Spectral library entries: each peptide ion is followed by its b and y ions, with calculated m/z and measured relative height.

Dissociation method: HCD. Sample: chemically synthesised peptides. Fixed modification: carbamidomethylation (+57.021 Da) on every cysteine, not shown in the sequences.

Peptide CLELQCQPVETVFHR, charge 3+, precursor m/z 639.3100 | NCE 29
175.119,"1073" y1+
274.122,"2517" b2+
312.178,"775" y2+
394.706,"314" y6++
403.165,"4167" b3+
459.246,"1315" y3+
492.767,"2087" y8++
516.249,"1384" b4+
558.315,"993" y4+
636.811,"432" y10++
644.307,"2380" b5+
659.362,"2472" y5+
700.841,"308" y11++
757.383,"703" y12++
788.405,"5449" y6+
804.338,"905" b6+
821.904,"1942" y13++
887.473,"1148" y7+
932.396,"1343" b7+
984.526,"10000" y8+
1112.585,"444" y9+
1272.615,"425" y10+

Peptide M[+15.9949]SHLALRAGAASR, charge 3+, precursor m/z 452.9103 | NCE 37
175.119,"1748" y1+
262.151,"206" y2+
333.188,"421" y3+
344.696,"421" y7++
372.134,"291" b3+
401.238,"790" y8++
404.225,"695" y4+
413.224,"35" b7++
436.757,"6396" y9++
461.247,"1177" y5+
477.253,"53" b9++
485.218,"121" b4+
493.299,"10000" y10++
512.771,"42" b10++
532.284,"1927" y6+
556.255,"99" b5+
561.828,"2432" y11++
605.344,"1471" y12++
669.339,"33" b6+
872.506,"54" y9+

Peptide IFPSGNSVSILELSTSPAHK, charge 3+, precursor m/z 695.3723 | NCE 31
147.113,"1611" y1+
261.160,"3787" b2+
284.172,"1522" y2+
364.190,"268" y7++
420.732,"474" y8++
452.262,"3413" y4+
485.254,"304" y9++
502.266,"275" b5+
539.294,"2617" y5+
541.796,"379" y10++
640.341,"3479" y6+
727.373,"8306" y7+
820.436,"993" y16++
840.457,"4822" y8+
863.952,"1246" y17++
889.441,"507" b9+
912.479,"10000" y18++
969.500,"4368" y9+
969.502,"4368" b19++
1002.525,"478" b10+
1082.584,"3401" y10+
1195.668,"793" y11+
1282.700,"2585" y12+